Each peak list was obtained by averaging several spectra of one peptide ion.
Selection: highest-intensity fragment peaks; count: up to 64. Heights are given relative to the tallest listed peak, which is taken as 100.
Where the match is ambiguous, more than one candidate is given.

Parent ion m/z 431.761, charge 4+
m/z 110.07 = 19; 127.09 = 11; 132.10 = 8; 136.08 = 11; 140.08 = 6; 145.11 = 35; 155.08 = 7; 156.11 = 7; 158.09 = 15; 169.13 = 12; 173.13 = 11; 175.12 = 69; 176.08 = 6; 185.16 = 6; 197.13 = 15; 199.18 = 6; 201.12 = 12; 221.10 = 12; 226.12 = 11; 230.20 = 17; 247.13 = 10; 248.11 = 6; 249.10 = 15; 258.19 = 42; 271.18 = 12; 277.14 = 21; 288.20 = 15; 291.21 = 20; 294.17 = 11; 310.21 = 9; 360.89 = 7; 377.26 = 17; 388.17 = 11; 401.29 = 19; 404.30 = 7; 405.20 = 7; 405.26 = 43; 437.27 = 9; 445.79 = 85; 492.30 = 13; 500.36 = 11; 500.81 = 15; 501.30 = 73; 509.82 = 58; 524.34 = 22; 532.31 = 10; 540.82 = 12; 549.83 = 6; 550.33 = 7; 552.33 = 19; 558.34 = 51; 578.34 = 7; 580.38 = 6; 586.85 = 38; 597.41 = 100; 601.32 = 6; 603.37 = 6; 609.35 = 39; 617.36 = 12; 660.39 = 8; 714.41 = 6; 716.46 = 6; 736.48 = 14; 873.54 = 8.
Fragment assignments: 110.07 [imm H] | 127.09 [internal GP-CO] | 145.11 [tag ion] | 155.08 [internal GP] | 158.09 [y1-NH3] | 169.13 [internal PV-CO] | 175.12 [y1] | 197.13 [internal PV] | 226.12 [internal PQ] | 230.20 [a1] | 258.19 [b1] | 271.18 [y2-NH3] | 288.20 [y2] | 294.17 [internal HR] | 310.21 [internal PVI] | 377.26 [y6(2+)] | 401.29 [y3] | 405.26 [b2] | 437.27 [y7-NH3(2+)] | 445.79 [y7(2+)] | 500.36 [y4] | 501.30 [y8-NH3(2+)] | 509.82 [y8(2+)] | 524.34 [a3] | 549.83 [y9-NH3(2+)] | 550.33 [y9-NH3(2+) iso1] | 552.33 [b3] | 558.34 [y9(2+)] | 578.34 [y10-NH3(2+)] | 580.38 [y5-NH3] | 586.85 [y10(2+)] | 597.41 [y5] | 609.35 [b4] | 660.39 [y11(2+)] | 736.48 [y6-NH3] | 873.54 [y7-NH3]
Proposed sequence: [+144.1021]-LFFGPQHRPVILR
How sure: 99%
Runners-up: none found
Modifications: an iTRAQ 4-plex tag on the N-terminus
Formula: C80[13C]3H130N23[15N]O16

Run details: The sample material stems from Plasmodium falciparum. The method of fragmentation was HCD.